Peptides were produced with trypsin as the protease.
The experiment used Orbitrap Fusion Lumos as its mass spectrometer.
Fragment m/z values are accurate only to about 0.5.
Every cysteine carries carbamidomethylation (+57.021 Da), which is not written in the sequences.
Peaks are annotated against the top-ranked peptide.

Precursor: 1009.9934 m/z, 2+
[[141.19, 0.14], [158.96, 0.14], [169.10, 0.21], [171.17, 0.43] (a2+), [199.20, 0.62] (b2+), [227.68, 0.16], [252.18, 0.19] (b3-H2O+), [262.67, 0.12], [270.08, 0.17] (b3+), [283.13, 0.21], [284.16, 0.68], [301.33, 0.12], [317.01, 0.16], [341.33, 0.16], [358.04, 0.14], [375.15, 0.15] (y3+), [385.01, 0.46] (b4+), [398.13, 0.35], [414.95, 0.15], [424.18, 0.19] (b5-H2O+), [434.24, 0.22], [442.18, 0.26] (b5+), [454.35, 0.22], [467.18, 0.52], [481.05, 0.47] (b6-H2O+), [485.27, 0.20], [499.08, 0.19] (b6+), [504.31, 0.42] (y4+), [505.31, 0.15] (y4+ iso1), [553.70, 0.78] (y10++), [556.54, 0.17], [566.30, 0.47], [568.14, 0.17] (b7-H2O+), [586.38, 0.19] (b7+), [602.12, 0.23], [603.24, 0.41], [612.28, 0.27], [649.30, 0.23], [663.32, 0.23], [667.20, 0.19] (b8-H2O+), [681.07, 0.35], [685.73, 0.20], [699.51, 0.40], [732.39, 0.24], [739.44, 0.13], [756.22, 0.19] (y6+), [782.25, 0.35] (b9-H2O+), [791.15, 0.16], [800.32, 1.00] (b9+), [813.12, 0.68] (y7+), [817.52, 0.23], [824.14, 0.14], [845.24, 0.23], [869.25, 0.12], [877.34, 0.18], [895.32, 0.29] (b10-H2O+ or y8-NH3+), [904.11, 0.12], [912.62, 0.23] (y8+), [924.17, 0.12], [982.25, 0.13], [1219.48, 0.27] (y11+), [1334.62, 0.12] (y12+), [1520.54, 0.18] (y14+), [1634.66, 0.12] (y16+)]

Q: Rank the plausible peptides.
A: TPADGGSVDLPPVGHDELSR
Confidence: firm, 99%

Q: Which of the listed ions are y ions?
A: y3, y4, y6, y7, y8, y10, y11, y12, y14 and y16.

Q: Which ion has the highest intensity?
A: Ion: b9+. m/z: 800.32. Corresponds to the first 9 residues (TPADGGSVD), charge 1+.

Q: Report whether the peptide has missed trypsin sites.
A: Missed cleavages: none.